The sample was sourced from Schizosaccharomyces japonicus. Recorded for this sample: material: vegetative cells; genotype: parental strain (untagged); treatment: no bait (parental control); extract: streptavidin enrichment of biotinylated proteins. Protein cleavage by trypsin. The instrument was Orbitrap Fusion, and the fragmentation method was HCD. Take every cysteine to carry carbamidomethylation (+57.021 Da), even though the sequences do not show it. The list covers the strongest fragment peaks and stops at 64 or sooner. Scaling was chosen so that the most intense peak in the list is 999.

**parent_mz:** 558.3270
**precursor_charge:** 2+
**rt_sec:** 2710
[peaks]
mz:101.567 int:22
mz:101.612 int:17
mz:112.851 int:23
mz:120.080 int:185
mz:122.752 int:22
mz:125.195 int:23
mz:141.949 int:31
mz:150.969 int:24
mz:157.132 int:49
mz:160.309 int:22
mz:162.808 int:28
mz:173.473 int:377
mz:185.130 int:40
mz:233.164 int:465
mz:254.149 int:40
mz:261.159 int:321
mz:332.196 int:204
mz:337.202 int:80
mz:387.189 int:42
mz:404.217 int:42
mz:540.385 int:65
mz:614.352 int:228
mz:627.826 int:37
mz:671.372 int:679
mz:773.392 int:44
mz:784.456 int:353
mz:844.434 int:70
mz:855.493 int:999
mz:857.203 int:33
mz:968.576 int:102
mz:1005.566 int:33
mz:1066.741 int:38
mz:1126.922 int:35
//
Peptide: FLALGPLQEK (near certain, 99%)
Molecular formula: C53H86N12O14; Precursor mass error: +0.7 ppm; Cleavages seen: 6 of 9; Protein's organism: Schizosaccharomyces japonicus; Stretches of unproven order: P6-L7, Q8-K10
Identified fragments: 120.080 = imm F, 157.132 = LA-28 internal, 185.130 = LA internal, 233.164 = a2, 261.159 = b2, 332.196 = b3, 387.189 = y3-17, 404.217 = y3, 614.352 = y5, 671.372 = y6, 784.456 = y7, 855.493 = y8, 968.576 = y9